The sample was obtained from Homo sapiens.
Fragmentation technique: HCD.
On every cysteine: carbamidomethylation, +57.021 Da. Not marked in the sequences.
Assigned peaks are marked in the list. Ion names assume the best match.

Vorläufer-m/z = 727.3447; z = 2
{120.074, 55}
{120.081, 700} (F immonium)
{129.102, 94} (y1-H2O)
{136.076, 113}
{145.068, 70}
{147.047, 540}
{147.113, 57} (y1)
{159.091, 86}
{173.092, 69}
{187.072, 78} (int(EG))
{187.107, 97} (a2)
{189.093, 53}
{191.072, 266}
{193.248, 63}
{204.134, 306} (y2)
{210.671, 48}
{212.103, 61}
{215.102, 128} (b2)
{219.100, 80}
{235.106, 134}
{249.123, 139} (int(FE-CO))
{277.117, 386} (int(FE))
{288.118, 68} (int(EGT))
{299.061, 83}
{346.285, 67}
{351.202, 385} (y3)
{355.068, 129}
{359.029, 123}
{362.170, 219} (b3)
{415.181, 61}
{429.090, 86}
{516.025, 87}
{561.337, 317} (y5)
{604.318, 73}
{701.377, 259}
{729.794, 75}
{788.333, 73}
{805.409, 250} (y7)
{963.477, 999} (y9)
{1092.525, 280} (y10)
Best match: VDFEGTDEPIFGK, high, 99%
Mods: none; Molecular formula: C66H96N14O23; Calculated mass: 1452.6773 Da; Precursor error: -1.7 ppm; Intensity explained: 62%; Bond coverage: 8 of 12; Precursor neutral mass: 1452.675 Da; Order not fixed by the main ion series: V1-D2, G5-T6, D7-E8, P9-I10